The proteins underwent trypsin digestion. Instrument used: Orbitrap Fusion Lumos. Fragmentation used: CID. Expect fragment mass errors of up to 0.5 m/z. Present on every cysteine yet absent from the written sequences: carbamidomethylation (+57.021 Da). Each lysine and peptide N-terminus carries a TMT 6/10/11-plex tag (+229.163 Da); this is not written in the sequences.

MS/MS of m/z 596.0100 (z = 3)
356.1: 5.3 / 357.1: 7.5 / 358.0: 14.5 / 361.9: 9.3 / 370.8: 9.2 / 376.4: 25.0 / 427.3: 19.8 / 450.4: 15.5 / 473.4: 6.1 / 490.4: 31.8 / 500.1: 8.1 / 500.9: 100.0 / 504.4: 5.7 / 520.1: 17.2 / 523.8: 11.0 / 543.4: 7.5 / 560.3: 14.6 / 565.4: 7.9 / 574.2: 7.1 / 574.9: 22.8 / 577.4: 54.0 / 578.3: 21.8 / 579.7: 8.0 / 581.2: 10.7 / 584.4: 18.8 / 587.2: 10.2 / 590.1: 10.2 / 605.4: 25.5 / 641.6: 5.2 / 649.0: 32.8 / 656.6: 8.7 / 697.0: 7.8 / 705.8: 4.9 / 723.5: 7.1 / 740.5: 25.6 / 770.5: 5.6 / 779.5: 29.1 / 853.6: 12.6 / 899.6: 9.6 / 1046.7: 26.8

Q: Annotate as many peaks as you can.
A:
370.8  y4^2+
376.4  y1
450.4  b6^2+
473.4  y2-17
490.4  y2
500.1  y6-18^2+
523.8  b7^2+
543.4  b3
560.3  y3-17
577.4  y3
578.3  y3 iso1
590.1  precursor-18^3+
605.4  b8^2+
649.0  b9^2+
656.6  b4
697.0  b10-18^2+
723.5  y4-17
740.5  y4
770.5  b5
899.6  b6
1046.7  b7

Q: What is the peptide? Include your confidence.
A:
1. SLIINT[+27.9949]FYSNK | 0.90

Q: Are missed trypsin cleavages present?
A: There are none.